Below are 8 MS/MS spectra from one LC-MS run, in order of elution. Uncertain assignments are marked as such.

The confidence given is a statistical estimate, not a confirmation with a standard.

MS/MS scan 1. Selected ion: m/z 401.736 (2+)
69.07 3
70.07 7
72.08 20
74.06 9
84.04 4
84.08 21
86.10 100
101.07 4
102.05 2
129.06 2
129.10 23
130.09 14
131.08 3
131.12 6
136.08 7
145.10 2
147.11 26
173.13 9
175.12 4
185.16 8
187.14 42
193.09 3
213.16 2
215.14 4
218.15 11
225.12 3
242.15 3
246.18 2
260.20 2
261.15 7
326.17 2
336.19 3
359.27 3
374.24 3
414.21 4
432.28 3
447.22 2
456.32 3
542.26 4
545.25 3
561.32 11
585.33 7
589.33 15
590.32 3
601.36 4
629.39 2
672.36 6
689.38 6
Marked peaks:
74.06: imm. T
84.04: imm. E-H2O
84.08: imm. K-NH3
86.10: imm. L/I
101.07: imm. Q
102.05: imm. E
129.10: y1-H2O
130.09: y1-NH3
147.11: y1
187.14: int. TL-CO
215.14: int. TL
218.15: y2
225.12: b2-NH3
242.15: b2
336.19: y6-H2O++
432.28: y4
561.32: y5
689.38: y6
Call: IQETLAK
Probability correct: 98%
Modifications: none; Theoretical neutral mass: 801.4596 Da; Precursor neutral mass: 801.457 Da

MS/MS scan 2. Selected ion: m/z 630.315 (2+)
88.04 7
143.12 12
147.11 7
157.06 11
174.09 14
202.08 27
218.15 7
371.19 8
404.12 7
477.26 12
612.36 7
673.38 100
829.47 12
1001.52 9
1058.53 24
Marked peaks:
88.04: imm. D
147.11: y1
174.09: a2
202.08: b2
218.15: y2
477.26: y5
673.38: y7
829.47: y9
1001.52: y11
1058.53: y12
Call: NSGGDGVPVSTAAK
Probability correct: 99%
Modifications: none; Theoretical neutral mass: 1258.6153 Da; Precursor neutral mass: 1258.615 Da

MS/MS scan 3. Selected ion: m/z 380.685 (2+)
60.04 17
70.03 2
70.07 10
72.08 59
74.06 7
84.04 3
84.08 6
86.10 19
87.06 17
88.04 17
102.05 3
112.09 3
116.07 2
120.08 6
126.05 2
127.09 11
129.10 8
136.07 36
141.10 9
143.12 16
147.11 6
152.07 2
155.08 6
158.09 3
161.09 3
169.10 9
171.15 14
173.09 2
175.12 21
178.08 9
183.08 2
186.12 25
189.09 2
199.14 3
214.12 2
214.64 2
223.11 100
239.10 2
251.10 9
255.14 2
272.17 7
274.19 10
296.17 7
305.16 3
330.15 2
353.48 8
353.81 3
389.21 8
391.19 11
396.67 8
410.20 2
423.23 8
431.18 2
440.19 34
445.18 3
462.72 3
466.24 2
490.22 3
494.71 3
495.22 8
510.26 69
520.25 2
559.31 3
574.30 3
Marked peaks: -
Call: no confident match
Precursor neutral mass: 759.355 Da

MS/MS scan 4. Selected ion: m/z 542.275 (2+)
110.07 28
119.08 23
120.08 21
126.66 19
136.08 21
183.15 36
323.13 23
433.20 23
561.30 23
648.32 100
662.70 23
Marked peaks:
323.13: b3
433.20: y3
561.30: y4
648.32: y5
Call: (-17.03)-QNPISKEER
Probability correct: 99%
Modifications: cyclisation to pyroglutamate on the N-terminus; Theoretical neutral mass: 1082.5356 Da; Precursor neutral mass: 1082.535 Da

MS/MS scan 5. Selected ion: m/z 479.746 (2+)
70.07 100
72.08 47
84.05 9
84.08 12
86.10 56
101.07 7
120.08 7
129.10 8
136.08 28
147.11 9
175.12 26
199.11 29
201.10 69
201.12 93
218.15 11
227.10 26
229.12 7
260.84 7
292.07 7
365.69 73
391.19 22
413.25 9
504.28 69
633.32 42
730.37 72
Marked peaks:
70.07: imm. P
84.05: imm. E-H2O
86.10: imm. L/I
175.12: y1
199.11: int. PE-CO
201.12: a2
227.10: int. PE
229.12: b2
365.69: y6++
391.19: y3
504.28: y4
633.32: y5
730.37: y6
Call: DLPELTDR
Probability correct: 99%
Modifications: none; Theoretical neutral mass: 957.4767 Da; Precursor neutral mass: 957.477 Da

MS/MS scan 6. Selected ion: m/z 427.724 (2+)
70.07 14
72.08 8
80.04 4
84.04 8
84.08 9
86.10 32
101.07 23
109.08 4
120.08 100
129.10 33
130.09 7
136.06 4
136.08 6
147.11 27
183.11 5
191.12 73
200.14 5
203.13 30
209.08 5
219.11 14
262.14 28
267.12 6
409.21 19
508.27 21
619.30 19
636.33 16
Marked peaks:
72.08: imm. V
84.04: imm. Q-NH3
84.08: imm. K-NH3
101.07: imm. Q
120.08: imm. F
129.10: y1-H2O
130.09: y1-NH3
147.11: y1
191.12: a2
219.11: b2
262.14: y2
409.21: y3
508.27: y4
619.30: y5-NH3
636.33: y5
Call: AFQVFDK
Probability correct: 99%
Modifications: none; Theoretical neutral mass: 853.4334 Da; Precursor neutral mass: 853.433 Da

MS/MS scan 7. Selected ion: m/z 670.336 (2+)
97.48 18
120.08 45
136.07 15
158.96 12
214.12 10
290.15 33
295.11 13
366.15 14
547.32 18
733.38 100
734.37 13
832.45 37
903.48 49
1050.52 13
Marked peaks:
120.08: imm. F
290.15: b3
295.11: int. FM(+15.99)
366.15: int. AFM(+15.99)
547.32: y5
733.38: y7
832.45: y8
903.48: y9
1050.52: y10
Call: AAFM(+15.99)AVGETALSR
Probability correct: 90%
Modifications: oxidation on M4; Theoretical neutral mass: 1338.6602 Da; Precursor neutral mass: 1338.657 Da

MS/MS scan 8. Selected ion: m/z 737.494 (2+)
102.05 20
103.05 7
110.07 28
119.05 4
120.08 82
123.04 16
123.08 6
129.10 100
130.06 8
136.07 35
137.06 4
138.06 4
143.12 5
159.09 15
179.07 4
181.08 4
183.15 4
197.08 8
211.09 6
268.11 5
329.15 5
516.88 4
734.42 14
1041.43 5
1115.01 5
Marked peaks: -
Call: unknown
Precursor neutral mass: 1472.973 Da

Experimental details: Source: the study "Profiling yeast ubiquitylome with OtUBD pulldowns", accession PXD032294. Species of origin: Saccharomyces cerevisiae. Experimental condition: material: whole cell lysate, affinity pulldown eluate; medium: YPD; time: mid-exponential phase. Proteolytic enzyme: trypsin. The experiment used Q Exactive as its mass spectrometer.